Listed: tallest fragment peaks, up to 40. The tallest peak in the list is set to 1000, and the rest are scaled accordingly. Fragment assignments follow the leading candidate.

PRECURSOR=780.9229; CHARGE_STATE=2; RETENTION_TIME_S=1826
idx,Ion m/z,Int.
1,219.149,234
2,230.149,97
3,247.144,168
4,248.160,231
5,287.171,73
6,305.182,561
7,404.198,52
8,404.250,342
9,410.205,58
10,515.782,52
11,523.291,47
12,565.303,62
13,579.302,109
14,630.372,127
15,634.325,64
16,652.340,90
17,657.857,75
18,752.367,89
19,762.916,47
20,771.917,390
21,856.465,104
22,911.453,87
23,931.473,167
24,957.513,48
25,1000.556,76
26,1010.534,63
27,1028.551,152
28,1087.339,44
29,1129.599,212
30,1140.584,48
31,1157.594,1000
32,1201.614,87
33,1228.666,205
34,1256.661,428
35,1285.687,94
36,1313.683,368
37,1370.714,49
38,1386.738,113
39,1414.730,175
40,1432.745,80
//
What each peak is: y2+ +TK at 248.160, y3+ +G at 305.182, y4+ +V at 404.250, y9+ at 931.473, y11+ +NR at 1201.614, y12++ +L at 657.857, b2+ +FV at 247.144, b5+ +LNR at 630.372, b7+ +PE at 856.465, b8+ +T at 957.513, b9+ +A at 1028.551, b10+ +E at 1157.594, b10++ at 579.302, b11+ +V at 1256.661, b12+ +G at 1313.683, b13+ +T at 1414.730, y2-H2O+ at 230.149, y3-H2O+ at 287.171, b9-H2O+ at 1010.534, a2+ at 219.149, a9+ at 1000.556, a10+ at 1129.599, a11+ at 1228.666, a12+ at 1285.687, a13+ at 1386.738, precursor-H2O++ at 771.917
Plausible peptides:
* FVLNRPETAEVGTK (prob. 99%)
Chemical formula: C69H113N19O22 | Calculated mass: 1559.8308 Da | Mass error: +0.3 ppm | Matched intensity: 87% | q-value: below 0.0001 | Protein match: Zn(2)-C6 fungal-type domain-containing protein (CTHT_0050850, G0SD53) | Location: 542-555 | Species: Chaetomium thermophilum | Neutral mass: 1559.831 Da | Order not shown by the fragments: F1-V2, N4-R5, P6-E7

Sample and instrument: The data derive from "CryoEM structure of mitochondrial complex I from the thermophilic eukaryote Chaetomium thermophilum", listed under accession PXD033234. Taxonomy: Thermochaetoides thermophila. Cleavage enzyme: trypsin. MS instrument: Orbitrap Fusion Lumos | fragmentation: HCD.